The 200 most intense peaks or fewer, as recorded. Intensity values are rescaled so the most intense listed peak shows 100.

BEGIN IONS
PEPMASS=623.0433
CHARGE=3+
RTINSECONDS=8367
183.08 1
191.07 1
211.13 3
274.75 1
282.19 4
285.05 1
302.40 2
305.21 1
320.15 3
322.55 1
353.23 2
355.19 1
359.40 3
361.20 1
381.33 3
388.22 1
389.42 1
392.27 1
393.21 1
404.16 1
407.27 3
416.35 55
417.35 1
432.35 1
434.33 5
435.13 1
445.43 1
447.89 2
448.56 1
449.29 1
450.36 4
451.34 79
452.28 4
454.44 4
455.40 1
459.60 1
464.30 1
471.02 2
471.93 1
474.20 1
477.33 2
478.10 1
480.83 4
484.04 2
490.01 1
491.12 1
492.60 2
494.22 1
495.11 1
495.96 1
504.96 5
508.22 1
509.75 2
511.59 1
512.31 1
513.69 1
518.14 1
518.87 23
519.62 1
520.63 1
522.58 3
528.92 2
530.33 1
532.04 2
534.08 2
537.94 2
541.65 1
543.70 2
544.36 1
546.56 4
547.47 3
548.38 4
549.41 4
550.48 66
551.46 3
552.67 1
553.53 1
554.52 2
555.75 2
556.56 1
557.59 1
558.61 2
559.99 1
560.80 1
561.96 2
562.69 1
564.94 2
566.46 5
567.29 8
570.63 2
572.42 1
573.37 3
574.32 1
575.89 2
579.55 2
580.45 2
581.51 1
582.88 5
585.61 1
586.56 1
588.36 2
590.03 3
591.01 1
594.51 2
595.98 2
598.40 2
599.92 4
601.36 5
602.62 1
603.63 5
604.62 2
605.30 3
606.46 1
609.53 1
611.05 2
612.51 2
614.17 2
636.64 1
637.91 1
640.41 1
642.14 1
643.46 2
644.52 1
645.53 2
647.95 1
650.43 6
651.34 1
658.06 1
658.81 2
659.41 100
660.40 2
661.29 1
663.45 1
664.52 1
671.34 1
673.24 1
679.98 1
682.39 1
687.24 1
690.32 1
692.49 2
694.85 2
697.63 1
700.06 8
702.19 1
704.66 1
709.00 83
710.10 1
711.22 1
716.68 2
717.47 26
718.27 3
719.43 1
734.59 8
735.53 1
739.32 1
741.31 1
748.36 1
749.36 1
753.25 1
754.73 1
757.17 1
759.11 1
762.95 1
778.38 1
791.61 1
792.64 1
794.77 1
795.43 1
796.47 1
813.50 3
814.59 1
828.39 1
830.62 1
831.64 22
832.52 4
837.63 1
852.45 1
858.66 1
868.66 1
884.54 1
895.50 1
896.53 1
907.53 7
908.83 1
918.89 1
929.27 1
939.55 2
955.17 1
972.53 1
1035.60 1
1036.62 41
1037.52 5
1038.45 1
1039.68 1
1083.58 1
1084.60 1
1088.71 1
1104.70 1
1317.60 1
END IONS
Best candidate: (tmtpro)-ELGIW(kyn)EPLAVK(tmtpro)
Conf.: fairly confident
PTMs: a TMTpro tag on the N-terminus, oxidation to kynurenine on W5 and a TMTpro tag on K11
Elemental formula: C75[13C]14H145N15[15N]4O23
Monoisotopic mass: 1866.1112 Da
Precursor error: -1.7 ppm
Explained intensity: 66%
Bonds covered: 6 of 10
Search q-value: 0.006
From protein: T-complex protein 1 subunit gamma (CCT3, P49368)
Location: 492-502
Species: Homo sapiens
Neutral mass: 1866.108 Da
Order not shown by the fragments: E1-I4, L8-A9
Assigned peaks: y5^2+ = 416.35, y1 = 451.34, y1 iso1 = 452.28, b5^2+ = 454.44, y6^2+ = 480.83, b6^2+ = 518.87, y2 = 550.48, y2 iso1 = 551.46, y7^2+ = 575.89, b9-H2O^2+ = 650.43, b9^2+ = 659.41, b10-H2O^2+ = 700.06, b10^2+ = 709.00, b4 or y10^2+ = 717.47, y4 = 734.59, y4 iso1 = 735.53, y5 = 831.64, y5 iso1 = 832.52, b5 = 907.53, b6 = 1036.62, b6 iso1 = 1037.52

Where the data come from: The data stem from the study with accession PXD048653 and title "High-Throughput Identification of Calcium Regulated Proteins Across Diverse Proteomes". organism=Homo sapiens. Recorded for this sample: strain: HEK293T; material: cell lysate, soluble fraction after heating; treatment: thermal gradient 42-62 °C (PISA); fraction: 2. The enzyme used for digestion was trypsin. Mass spectrometer Orbitrap Eclipse, fragmentation CID. Fragment masses are of low resolution, good to about 0.5 m/z.